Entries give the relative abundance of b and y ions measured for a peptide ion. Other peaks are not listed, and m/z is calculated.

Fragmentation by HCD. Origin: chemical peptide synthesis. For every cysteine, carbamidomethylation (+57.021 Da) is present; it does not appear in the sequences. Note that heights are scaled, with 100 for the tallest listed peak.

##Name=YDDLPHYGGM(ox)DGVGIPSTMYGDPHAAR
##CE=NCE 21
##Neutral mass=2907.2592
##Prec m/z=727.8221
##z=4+
mz | rel. int. | Annotation
651.798 | 100 | y12^2
736.851 | 26 | y14^2
434.868 | 16 | y12^3
747.304 | 15 | b14^2
718.793 | 12 | b13^2
803.846 | 12 | b15^2
723.353 | 10 | y7
276.156 | 8 | y5^2
551.305 | 7 | y5
669.259 | 7 | b12^2
801.360 | 7 | y23^3
394.124 | 6 | b3
279.098 | 4 | b2
708.340 | 4 | y13^2
886.417 | 4 | y8
877.397 | 3 | y25^3
1606.684 | 3 | b15
507.209 | 2 | b4
559.756 | 2 | y10^2
603.272 | 2 | y11^2
640.748 | 2 | b11^2
786.385 | 2 | y15^2
1302.590 | 2 | y12
1493.600 | 2 | b14
443.712 | 1 | y8^2
814.896 | 1 | y16^2
1017.457 | 1 | y9
1337.510 | 1 | b12

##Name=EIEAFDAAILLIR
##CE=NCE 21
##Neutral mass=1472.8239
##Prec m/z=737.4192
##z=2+
mz | rel. int. | Annotation
1031.625 | 100 | y9
884.556 | 76 | y8
1102.662 | 69 | y10
698.492 | 52 | y6
288.203 | 47 | y2
514.371 | 38 | y4
960.467 | 37 | b9
372.177 | 33 | b3
175.119 | 32 | y1
401.287 | 31 | y3
627.455 | 31 | y5

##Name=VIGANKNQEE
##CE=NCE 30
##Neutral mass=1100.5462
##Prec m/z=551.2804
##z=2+
mz | rel. int. | Annotation
889.401 | 100 | y8
213.160 | 37 | b2
761.342 | 13 | y6
148.060 | 9 | y1
270.181 | 9 | b3
501.746 | 7 | y9^2
647.299 | 6 | y5
1002.485 | 6 | y9
832.380 | 5 | y7
477.754 | 4 | b9^2
825.458 | 4 | b8
277.103 | 3 | y2
519.205 | 3 | y4
954.500 | 3 | b9
341.218 | 1 | b4
455.261 | 1 | b5

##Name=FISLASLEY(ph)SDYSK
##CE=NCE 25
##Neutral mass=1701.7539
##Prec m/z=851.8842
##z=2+
mz | rel. int. | Annotation
1171.455 | 100 | y9
1242.493 | 69 | y10
1442.609 | 50 | y12
971.339 | 45 | y7
1084.423 | 39 | y8
261.160 | 28 | b2
348.192 | 28 | b3
842.297 | 18 | y6
1355.577 | 17 | y11
599.267 | 7 | y5
621.750 | 7 | y10^2
532.313 | 6 | b5
721.808 | 6 | y12^2
147.113 | 5 | y1

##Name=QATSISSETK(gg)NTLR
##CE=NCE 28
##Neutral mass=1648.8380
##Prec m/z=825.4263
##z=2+
mz | rel. int. | Annotation
1149.586 | 100 | y9
1062.554 | 33 | y8
846.479 | 18 | y6
1349.702 | 17 | y11
1262.670 | 15 | y10
200.103 | 13 | b2
975.522 | 13 | y7
1450.750 | 12 | y12
725.878 | 10 | y12^2
301.151 | 9 | b3
175.119 | 7 | y1
503.294 | 7 | y4
745.432 | 7 | y5
388.183 | 6 | b4
575.297 | 6 | y9^2
631.839 | 4 | y10^2
389.251 | 3 | y3
501.267 | 3 | b5
675.355 | 3 | y11^2
761.397 | 3 | y13^2
288.203 | 2 | y2
531.781 | 2 | y8^2

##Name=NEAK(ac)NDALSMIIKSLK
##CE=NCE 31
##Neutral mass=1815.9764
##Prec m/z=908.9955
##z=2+
mz | rel. int. | Annotation
1332.755 | 100 | y12
244.093 | 85 | b2
919.565 | 81 | y8
347.229 | 71 | y3
1218.713 | 58 | y11
1103.686 | 50 | y10
475.324 | 48 | y4
1032.649 | 34 | y9
315.130 | 32 | b3
485.235 | 31 | b4
1502.861 | 31 | y13
751.934 | 29 | y13^2
787.453 | 29 | y14^2
588.408 | 27 | y5
147.113 | 22 | y1

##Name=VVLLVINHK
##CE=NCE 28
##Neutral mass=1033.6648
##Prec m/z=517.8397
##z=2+
mz | rel. int. | Annotation
836.535 | 100 | y7
199.144 | 63 | b2
610.367 | 60 | y5
723.451 | 60 | y6
418.771 | 39 | y7^2
312.228 | 36 | b3
511.299 | 29 | y4
425.312 | 15 | b4
468.305 | 13 | y8^2
398.215 | 11 | y3
284.172 | 9 | y2
147.113 | 8 | y1
935.604 | 6 | y8
362.229 | 5 | y6^2
524.381 | 3 | b5
305.687 | 2 | y5^2

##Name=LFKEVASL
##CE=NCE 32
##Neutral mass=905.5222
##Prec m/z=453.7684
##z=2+
mz | rel. int. | Annotation
132.102 | 100 | y1
219.134 | 100 | y2
646.377 | 54 | y6
518.297 | 40 | b4
793.445 | 29 | y7
617.366 | 21 | b5
688.403 | 20 | b6
775.435 | 20 | b7
261.160 | 14 | b2
389.255 | 6 | b3
290.171 | 5 | y3

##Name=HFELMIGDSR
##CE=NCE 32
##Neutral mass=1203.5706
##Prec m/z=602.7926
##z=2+
mz | rel. int. | Annotation
262.151 | 100 | y2
920.451 | 74 | y8
285.135 | 65 | b2
1067.519 | 60 | y9
791.408 | 32 | y7
678.324 | 21 | y6
414.177 | 15 | b3
527.261 | 13 | b4
547.283 | 12 | y5
658.302 | 10 | b5
434.199 | 9 | y4
175.119 | 8 | y1
771.386 | 5 | b6
377.178 | 1 | y3

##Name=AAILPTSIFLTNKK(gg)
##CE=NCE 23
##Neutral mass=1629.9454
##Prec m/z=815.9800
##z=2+
mz | rel. int. | Annotation
1262.710 | 100 | y10
631.859 | 60 | y10^2
256.166 | 53 | b3
688.401 | 33 | y11^2
369.250 | 29 | b4
864.494 | 19 | y6
604.341 | 11 | y4
744.943 | 8 | y12^2
717.425 | 7 | y5
503.294 | 6 | y3
977.578 | 6 | y7
261.156 | 5 | y1
767.466 | 5 | b8
1375.794 | 5 | y11
914.535 | 4 | b9
1027.619 | 4 | b10
1064.610 | 4 | y8
1165.658 | 4 | y9
654.382 | 3 | b7
389.251 | 2 | y2
466.302 | 2 | b5
567.350 | 2 | b6
1128.666 | 2 | b11
1370.804 | 1 | b13

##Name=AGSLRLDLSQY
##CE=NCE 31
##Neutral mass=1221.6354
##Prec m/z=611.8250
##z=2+
mz | rel. int. | Annotation
826.478 | 100 | b8
713.394 | 85 | b7
913.510 | 83 | b9
1041.569 | 51 | b10
182.081 | 50 | y1
216.098 | 46 | b3
457.259 | 24 | b9^2
310.140 | 23 | y2
413.743 | 18 | b8^2
485.283 | 16 | b5
598.367 | 11 | b6
357.201 | 10 | b7^2
397.172 | 10 | y3
129.066 | 7 | b2
894.468 | 7 | y7
521.288 | 5 | b10^2

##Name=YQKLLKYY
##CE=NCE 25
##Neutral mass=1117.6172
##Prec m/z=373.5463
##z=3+
mz | rel. int. | Annotation
469.279 | 100 | b7^2
478.284 | 52 | y7^2
182.081 | 48 | y1
473.239 | 48 | y3
345.145 | 32 | y2
586.324 | 32 | y4
292.129 | 26 | b2
414.255 | 23 | y6^2
699.408 | 16 | y5
533.308 | 13 | b4
387.747 | 10 | b6^2
420.224 | 6 | b3
774.487 | 3 | b6

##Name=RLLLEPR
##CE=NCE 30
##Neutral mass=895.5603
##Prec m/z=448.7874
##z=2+
mz | rel. int. | Annotation
272.172 | 100 | y2
625.403 | 74 | b5
175.119 | 10 | y1
740.466 | 8 | y6
496.361 | 7 | b4
627.382 | 5 | y5
383.277 | 2 | b3
514.298 | 2 | y4
270.192 | 1 | b2
722.456 | 1 | b6